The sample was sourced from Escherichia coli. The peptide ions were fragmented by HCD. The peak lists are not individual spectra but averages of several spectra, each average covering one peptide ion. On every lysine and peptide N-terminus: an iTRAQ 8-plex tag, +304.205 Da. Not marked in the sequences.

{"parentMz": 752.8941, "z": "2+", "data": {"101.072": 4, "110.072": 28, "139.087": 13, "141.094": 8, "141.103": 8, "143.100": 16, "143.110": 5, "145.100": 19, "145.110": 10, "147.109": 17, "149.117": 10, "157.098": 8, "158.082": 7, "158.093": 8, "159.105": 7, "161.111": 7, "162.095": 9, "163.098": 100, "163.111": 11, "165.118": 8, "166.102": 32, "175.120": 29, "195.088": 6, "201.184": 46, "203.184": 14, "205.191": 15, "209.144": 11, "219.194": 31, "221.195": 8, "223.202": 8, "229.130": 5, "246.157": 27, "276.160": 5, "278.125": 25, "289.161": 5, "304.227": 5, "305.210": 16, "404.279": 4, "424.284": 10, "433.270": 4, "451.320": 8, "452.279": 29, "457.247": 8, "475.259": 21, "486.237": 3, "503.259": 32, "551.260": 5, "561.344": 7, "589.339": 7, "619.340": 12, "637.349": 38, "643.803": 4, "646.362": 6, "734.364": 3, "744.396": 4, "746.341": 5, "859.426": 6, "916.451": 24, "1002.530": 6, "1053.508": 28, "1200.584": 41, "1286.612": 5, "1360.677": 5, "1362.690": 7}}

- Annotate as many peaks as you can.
  imm(Q): 101.072
imm(H): 110.072
y1-NH3: 158.093
y1: 175.120
y2-NH3: 229.130
y2: 246.157
tag ion: 305.210
a1: 424.284
b1: 452.279
y4-NH3: 486.237
y4: 503.259
a2: 561.344
b2: 589.339
b3: 646.362
y6: 746.341
y7: 859.426
y8: 916.451
b6: 1002.530
y9: 1053.508

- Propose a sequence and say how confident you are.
  - FHGLQDQEAR (prob. 99%)